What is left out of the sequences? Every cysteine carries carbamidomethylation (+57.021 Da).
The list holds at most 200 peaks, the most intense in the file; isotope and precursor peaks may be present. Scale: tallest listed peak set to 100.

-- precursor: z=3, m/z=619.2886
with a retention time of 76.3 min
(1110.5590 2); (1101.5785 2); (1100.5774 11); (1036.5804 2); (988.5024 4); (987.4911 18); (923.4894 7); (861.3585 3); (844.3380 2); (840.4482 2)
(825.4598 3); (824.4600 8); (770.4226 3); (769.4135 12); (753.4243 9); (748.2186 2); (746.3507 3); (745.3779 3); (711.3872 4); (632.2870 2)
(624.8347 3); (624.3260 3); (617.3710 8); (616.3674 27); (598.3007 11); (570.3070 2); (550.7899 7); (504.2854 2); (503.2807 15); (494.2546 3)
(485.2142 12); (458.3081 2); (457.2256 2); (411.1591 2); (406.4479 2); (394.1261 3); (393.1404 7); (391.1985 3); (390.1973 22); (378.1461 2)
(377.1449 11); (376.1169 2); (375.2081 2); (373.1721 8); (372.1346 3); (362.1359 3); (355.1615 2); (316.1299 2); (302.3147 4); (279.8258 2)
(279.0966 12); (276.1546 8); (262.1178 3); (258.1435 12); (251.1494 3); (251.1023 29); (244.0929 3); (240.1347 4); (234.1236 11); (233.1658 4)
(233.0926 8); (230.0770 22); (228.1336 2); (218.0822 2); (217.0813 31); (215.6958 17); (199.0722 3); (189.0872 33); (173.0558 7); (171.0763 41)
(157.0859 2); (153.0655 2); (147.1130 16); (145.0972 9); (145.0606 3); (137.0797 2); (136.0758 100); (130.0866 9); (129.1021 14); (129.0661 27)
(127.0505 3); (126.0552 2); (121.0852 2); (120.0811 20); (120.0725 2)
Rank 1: TDYDNFLM[Dioxidation]AHLINEK
How sure: 0.90
PTMs: dioxidation on M8
Chemical formula: C81H122N20O28S
Calculated monoisotopic mass: 1854.8458 Da
Error: -1.0 ppm
Explained intensity: 71%
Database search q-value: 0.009
Residues whose order the peaks leave open: T1-D2, Y3-N5
Labelled peaks: 136.0758 (immonium Y) | 189.0872 (a2) | 217.0813 (b2) | 251.1023 (internal DY-CO) | 616.3674 (y5) | 230.0770 (internal DN) | 390.1973 (y3) | 120.0811 (immonium F) | 987.4911 (y8) | 147.1130 (y1) | 503.2807 (y4) | 129.1021 (y1-H2O) | 258.1435 (y2-H2O) | 485.2142 (internal LM[Dioxidation]AH) | 279.0966 (internal DY) | 234.1236 (internal NF-CO) | 1100.5774 (y9) | 377.1449 (internal DNF) | 130.0866 (y1-NH3) | 753.4243 (y6) | 617.3710 (y5 13C) | 824.4600 (y7) | 276.1546 (y2) | 373.1721 (y3-NH3) | 550.7899 (y9++) | 393.1404 (internal YDN) | 988.5024 (y8 13C) | 825.4598 (y7 13C) | 372.1346 (internal M[Dioxidation]AH) | 362.1359 (b3-H2O) | 494.2546 (y8++) | 394.1261 (internal DYD) | 624.3260 (y10++) | 262.1178 (internal NF) | 391.1985 (y3 13C) | 251.1494 (internal HL) | 244.0929 (internal NE) | 199.0722 (b2-H2O) | 1101.5785 (y9 13C) | 504.2854 (y4 13C) | 137.0797 (immonium Y 13C) | 218.0822 (b2 13C) | 121.0852 (immonium F 13C) | 378.1461 (internal DNF 13C) | 228.1336 (internal IN)

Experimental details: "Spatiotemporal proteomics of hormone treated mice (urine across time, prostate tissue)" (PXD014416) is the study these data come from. This sample is of Mus musculus origin. Experimental condition: material: urine; treatment: untreated (before hormone pellet); time: 0 weeks. For digestion, trypsin was used. Instrument and fragmentation method: Q Exactive, HCD.